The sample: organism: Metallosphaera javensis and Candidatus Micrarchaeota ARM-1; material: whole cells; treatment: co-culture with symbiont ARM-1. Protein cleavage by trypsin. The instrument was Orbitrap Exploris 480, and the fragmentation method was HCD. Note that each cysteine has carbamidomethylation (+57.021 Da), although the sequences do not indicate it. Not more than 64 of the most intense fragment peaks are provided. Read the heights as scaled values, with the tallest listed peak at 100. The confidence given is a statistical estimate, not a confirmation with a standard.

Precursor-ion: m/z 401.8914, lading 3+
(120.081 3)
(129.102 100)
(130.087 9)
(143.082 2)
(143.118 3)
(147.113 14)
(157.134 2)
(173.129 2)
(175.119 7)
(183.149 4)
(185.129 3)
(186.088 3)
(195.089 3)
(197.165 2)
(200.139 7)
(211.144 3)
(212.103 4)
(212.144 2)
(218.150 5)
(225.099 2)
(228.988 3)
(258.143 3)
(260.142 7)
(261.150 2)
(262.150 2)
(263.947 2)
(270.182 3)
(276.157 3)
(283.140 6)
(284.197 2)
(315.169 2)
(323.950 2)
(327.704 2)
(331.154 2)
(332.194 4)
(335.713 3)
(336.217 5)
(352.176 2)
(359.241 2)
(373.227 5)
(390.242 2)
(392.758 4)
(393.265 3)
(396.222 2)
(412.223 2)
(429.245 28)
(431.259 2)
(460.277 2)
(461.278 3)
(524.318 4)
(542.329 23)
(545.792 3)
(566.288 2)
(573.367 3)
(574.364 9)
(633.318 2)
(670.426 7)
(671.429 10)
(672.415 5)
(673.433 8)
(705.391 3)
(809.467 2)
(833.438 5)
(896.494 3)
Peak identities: 143.118 [a2]; 175.119 [y1]; 327.704 [y6-H2O++]; 331.154 [b6++]; 359.241 [y3]; 396.222 [parent-NH3+++]; 545.792 [y10++]; 672.415 [y6]; 809.467 [y7]; 896.494 [y8]
Putative IDs:
#1 IGHSHEIAIAR, good
Mods: none; Monoisotopic mass: 1202.6520 Da; Share of listed intensity explained: 8%
Further peaks fit a co-eluting peptide: MKLPNAK [z=2] - 147.113 [y1]; 218.150 [y2]; 260.142 [b2]; 332.194 [y3]; 373.227 [b3]; 429.245 [y4]; 542.329 [y5]; 670.426 [y6]